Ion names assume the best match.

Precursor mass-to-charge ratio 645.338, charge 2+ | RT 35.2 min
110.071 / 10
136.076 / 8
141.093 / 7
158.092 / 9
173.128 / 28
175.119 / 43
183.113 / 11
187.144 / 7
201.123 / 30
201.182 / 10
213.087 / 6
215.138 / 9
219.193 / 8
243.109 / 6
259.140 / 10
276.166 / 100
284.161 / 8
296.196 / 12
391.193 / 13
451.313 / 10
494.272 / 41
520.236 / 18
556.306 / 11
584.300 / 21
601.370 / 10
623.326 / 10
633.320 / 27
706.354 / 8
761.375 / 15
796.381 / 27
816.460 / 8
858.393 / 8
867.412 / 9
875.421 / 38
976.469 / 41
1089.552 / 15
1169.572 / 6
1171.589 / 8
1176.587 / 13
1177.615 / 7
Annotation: 276.166 is y2+, 175.119 is y1+, 976.469 is y8+, 875.421 is y7+, 201.123 is b2+, 173.128 is a2+, 633.320 is y5+, 520.236 is y4+, 1089.552 is y9+, 761.375 is y6+, 1176.587 is y10+, 391.193 is y3+, 296.196 is b3-H2O+, 183.113 is b2-H2O+, 259.140 is y2-NH3+, 158.092 is y1-NH3+, 215.138 is int. LT, 858.393 is y7-NH3+, 187.144 is int. LT-CO, 243.109 is int. NQ
What it could be:
* LSLTNQLEDTR 99%
Modified residues: none | Formula: C53H92N16O21 | Monoisotopic mass: 1288.6623 Da | Share of listed intensity explained: 66% | Neutral mass: 1288.661 Da | Order not fixed by the main ion series: none

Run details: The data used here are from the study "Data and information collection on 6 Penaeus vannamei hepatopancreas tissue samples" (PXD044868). This sample is of Penaeus vannamei origin. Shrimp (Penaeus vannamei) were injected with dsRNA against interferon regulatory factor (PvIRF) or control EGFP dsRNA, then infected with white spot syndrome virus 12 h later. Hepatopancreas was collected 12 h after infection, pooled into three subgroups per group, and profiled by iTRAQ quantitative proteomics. Experimental condition: material: hepatopancreas; treatment: white spot syndrome virus infection; time: 12 h post infection. The protease used was trypsin. Mass spectrometer: Q Exactive HF.